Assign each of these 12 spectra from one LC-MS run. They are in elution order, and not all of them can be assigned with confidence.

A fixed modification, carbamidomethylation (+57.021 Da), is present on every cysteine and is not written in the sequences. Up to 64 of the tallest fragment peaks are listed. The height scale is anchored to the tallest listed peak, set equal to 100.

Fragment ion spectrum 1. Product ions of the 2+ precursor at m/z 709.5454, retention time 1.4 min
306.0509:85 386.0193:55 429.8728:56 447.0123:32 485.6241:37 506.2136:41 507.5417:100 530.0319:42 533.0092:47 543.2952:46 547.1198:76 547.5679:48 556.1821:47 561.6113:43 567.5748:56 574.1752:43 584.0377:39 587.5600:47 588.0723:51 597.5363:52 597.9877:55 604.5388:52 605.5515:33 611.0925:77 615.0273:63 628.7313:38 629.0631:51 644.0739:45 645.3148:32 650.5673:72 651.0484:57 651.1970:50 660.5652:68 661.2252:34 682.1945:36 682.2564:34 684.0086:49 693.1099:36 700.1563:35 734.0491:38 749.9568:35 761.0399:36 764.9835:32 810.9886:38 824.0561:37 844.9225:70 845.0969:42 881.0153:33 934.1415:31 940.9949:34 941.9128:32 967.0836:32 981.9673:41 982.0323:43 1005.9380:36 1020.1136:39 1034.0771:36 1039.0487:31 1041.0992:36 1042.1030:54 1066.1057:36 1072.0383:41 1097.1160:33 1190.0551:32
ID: no peptide assigned

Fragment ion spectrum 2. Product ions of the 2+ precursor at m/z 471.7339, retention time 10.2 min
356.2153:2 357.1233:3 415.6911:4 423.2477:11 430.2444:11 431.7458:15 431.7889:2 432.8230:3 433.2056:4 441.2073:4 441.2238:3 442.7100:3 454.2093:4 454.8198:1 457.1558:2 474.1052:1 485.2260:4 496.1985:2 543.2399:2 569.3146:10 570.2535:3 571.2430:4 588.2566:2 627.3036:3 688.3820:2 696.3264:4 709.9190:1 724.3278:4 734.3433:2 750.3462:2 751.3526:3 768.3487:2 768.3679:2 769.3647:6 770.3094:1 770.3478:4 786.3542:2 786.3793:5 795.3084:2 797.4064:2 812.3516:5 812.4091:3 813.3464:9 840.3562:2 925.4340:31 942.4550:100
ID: LY(+79.97)RGPTR
Reliability: likely, 75%
Ion assignments: 942.4550 = prec+ | 430.2444 = y4+ | 569.3146 = y5-NH3+ | 812.3516 = y6-NH3+ | 485.2260 = a3+ | 570.2535 = b4+ | 357.1233 = b2+ | 750.3462 = b6-H2O+ | 496.1985 = b3-NH3+ | 768.3487 = b6+

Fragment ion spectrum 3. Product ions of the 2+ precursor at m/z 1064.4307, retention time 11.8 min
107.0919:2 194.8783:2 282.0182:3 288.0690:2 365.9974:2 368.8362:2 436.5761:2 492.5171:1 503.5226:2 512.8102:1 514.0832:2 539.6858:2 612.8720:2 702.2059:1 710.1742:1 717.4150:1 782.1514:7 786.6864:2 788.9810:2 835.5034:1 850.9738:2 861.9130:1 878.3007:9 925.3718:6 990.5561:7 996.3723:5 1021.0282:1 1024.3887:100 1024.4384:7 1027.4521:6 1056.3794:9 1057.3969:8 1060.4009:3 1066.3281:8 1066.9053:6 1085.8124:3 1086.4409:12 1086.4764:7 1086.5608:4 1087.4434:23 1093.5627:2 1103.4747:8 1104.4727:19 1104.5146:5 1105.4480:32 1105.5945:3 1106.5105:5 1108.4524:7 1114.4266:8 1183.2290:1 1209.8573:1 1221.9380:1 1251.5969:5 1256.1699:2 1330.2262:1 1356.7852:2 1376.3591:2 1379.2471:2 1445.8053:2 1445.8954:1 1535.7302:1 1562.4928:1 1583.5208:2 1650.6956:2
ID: unassigned

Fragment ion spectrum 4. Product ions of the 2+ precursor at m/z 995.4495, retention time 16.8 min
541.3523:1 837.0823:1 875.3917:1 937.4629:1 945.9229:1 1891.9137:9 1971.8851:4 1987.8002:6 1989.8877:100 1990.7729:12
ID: SSSSSAASDTATS(+79.97)TQRPLR
Reliability: long shot, 25%
Also possible: SSSSSAASDTATST(+79.97)QRPLR (long shot, 15%)
Too few site-determining ions to place the modification firmly.
Ion assignments (top candidate): 1989.8877 = prec+ | 937.4629 = y7+ | 541.3523 = y4+

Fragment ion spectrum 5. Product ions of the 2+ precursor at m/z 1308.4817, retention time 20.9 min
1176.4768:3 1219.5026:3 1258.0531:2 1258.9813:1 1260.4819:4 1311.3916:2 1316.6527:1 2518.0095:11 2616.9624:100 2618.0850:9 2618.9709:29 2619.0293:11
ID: no peptide assigned

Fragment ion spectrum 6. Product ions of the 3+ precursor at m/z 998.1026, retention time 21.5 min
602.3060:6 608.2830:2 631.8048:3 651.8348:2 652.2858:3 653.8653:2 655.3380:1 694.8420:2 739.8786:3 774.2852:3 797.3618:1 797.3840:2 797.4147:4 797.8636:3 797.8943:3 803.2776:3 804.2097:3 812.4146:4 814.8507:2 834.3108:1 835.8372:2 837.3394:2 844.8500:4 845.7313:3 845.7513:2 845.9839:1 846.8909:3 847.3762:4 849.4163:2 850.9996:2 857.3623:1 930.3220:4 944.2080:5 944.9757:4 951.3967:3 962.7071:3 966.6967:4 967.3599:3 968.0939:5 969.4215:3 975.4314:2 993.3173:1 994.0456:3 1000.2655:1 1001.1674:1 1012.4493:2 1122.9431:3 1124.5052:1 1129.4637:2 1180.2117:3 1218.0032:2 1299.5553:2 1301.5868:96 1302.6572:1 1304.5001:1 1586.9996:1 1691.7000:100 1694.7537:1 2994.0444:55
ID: unassigned

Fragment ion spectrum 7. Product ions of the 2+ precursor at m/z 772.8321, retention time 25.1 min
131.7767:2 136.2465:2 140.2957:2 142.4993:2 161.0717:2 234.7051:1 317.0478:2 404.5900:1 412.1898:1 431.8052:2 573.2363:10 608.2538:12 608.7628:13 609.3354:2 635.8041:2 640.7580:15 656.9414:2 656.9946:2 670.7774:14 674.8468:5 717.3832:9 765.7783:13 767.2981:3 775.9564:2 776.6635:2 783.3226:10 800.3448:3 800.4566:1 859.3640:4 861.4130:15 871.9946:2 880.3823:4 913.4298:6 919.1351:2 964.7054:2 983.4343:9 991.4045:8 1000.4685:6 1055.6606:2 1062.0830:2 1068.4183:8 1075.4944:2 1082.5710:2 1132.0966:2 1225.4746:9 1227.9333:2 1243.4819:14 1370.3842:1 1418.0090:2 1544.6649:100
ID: DGLCSKTVEY(+79.97)HR
Reliability: long shot, 35%
Ion assignments: 1544.6649 = prec+ | 861.4130 = b8+ | 783.3226 = y5+

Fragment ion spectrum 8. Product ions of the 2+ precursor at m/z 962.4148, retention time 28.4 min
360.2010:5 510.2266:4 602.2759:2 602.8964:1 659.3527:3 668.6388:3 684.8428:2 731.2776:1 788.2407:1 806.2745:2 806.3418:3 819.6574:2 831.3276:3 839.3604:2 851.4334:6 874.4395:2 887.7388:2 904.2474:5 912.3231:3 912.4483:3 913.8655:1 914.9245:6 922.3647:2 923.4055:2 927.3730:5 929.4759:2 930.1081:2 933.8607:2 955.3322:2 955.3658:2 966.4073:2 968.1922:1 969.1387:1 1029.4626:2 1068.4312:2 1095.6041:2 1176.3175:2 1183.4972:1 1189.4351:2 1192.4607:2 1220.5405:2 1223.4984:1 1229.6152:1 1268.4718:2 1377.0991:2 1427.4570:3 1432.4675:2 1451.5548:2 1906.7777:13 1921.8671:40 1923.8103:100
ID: no peptide assigned

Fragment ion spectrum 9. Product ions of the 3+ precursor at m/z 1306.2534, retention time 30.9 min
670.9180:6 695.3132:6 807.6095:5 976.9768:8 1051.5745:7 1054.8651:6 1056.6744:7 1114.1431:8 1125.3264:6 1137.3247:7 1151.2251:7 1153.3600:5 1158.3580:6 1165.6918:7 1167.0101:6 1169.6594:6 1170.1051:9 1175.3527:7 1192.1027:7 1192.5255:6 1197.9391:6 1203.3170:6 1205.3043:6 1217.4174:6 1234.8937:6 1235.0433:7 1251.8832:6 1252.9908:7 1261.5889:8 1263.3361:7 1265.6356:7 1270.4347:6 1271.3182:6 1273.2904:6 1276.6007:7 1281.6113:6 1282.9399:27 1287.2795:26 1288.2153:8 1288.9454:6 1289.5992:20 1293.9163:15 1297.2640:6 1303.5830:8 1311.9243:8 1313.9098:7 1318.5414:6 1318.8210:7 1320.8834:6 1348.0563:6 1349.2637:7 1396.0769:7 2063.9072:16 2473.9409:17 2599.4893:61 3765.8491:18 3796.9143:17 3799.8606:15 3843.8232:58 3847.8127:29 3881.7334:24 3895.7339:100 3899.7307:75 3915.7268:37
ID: unknown

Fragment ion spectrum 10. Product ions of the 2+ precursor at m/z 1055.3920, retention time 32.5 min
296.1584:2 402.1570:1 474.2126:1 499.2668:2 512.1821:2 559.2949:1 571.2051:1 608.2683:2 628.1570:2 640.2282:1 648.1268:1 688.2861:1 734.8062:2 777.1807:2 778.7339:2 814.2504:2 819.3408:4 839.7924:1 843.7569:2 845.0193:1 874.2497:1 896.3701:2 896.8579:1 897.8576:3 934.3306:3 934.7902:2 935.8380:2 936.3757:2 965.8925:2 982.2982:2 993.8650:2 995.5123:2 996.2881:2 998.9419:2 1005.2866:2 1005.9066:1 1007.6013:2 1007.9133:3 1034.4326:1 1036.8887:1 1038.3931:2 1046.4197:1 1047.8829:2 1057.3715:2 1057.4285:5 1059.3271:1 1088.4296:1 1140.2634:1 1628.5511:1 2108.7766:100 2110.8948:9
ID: no reliable match

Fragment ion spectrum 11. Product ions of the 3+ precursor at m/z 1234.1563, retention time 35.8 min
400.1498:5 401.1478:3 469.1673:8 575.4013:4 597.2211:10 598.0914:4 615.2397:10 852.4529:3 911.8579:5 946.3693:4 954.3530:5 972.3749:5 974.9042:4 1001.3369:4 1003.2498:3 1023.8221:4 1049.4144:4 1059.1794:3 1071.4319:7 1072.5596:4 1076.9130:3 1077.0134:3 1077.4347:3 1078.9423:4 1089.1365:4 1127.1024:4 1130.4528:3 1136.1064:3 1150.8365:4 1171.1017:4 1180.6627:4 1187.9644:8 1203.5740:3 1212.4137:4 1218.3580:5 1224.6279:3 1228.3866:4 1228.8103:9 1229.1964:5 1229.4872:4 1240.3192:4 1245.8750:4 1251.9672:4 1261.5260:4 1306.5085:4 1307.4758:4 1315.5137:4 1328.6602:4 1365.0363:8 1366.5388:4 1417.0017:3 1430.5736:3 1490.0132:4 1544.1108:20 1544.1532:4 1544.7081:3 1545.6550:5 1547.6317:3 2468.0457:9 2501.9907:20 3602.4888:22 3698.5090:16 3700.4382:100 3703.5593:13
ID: (-17.03)-QGSGSSQPMEVQEGYGFGSGDDPY(+79.97)SS(+79.97)AEPHVSGVK
Reliability: long shot, 15%
Also possible: (-17.03)-QGSGSSQPMEVQEGYGFGSGDDPY(+79.97)S(+79.97)SAEPHVSGVK (long shot, 10%); (-17.03)-QGSGSSQPMEVQEGY(+79.97)GFGSGDDPY(+79.97)SSAEPHVSGVK (long shot, 10%); (-17.03)-QGSGSSQPMEVQEGYGFGS(+79.97)GDDPY(+79.97)SSAEPHVSGVK (long shot, 10%)
Too few site-determining ions to place the modification firmly.
Ion assignments (top candidate): 3700.4382 = prec+ | 2501.9907 = y23+ | 615.2397 = b7+ | 597.2211 = b7-H2O+ | 469.1673 = b6-H2O+ | 1365.0363 = y25++ | 1071.4319 = b11+ | 400.1498 = b5+ | 954.3530 = b10-H2O+ | 972.3749 = b10+ | 1315.5137 = y24++ | 1306.5085 = y24-H2O++ | 946.3693 = y17++ | 1076.9130 = y20++ | 852.4529 = y8+

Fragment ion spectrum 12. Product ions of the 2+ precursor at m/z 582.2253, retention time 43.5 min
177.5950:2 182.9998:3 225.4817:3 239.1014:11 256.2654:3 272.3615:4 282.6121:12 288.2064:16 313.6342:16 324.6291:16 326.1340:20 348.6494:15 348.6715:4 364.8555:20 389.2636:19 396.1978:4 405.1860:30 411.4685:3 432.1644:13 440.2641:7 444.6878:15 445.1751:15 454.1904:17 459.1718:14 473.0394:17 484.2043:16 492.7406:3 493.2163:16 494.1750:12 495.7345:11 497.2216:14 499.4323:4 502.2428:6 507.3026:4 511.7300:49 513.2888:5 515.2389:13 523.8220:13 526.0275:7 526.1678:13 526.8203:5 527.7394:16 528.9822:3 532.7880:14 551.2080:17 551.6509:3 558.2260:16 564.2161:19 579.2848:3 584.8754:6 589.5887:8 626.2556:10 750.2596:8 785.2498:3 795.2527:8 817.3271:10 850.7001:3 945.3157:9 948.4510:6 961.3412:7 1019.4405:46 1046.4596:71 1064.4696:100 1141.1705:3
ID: no reliable match

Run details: Taxon: Homo sapiens. Sample details: strain: HEK293T; material: cell lysate; extract: TiO2 phosphopeptide enrichment. Protease used: trypsin.